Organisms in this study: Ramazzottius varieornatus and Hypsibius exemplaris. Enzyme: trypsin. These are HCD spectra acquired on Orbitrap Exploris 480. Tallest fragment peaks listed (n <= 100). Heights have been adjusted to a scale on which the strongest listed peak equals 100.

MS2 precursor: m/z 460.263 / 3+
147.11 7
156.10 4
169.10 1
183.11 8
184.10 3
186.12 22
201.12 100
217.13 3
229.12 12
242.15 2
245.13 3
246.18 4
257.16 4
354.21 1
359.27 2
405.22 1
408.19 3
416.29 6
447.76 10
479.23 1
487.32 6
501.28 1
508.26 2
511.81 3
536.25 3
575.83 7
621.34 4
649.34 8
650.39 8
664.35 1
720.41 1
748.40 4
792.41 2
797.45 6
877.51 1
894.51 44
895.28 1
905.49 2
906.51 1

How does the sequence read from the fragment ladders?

At charge 3+, a precursor m/z of 460.263 gives a neutral mass of 1377.767 Da.

Start at 19.018 (water plus a proton) and follow the y series from the C-terminus:
y1 147.11: +128.09 = K
y2 246.18: +99.07 = V
y3 359.27: +113.09 = L/I
y4 416.29: +57.02 = G
y5 487.32: +71.03 = A
y6 650.39: +163.07 = Y
y7 797.45: +147.06 = F
y8 894.51: +97.06 = P
From: last y ion; to: whole peptide (MH+); difference: 484.26 = residues not identified by this step

That gives (484.26 Da)PFYAGLVK; these steps do not settle the rest. Each L may be isoleucine.

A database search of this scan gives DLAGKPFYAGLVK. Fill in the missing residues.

484.26 Da is DLAGK, whose residues add up to 484.265.
Calculated mass 1377.766 Da; observed 1377.767 Da.

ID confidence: 0.99
Annotation: {"a2": 201.12, "y8": 894.51, "GK internal": 186.12, "b2": 229.12, "y8++": 447.76, "PFYAGL internal": 649.34, "y6": 650.39, "y1": 147.11, "y11++": 575.83, "y7": 797.45, "y5": 487.32, "y4": 416.29, "y2": 246.18, "AGK internal": 257.16, "PF internal": 245.13, "PF-CO internal": 217.13, "PFYAG internal": 536.25, "y9++": 511.81, "PFY internal": 408.19, "LAG internal": 242.15, "y3": 359.27, "PFYA internal": 479.23, "AGKP internal": 354.21, "YAGL internal": 405.22}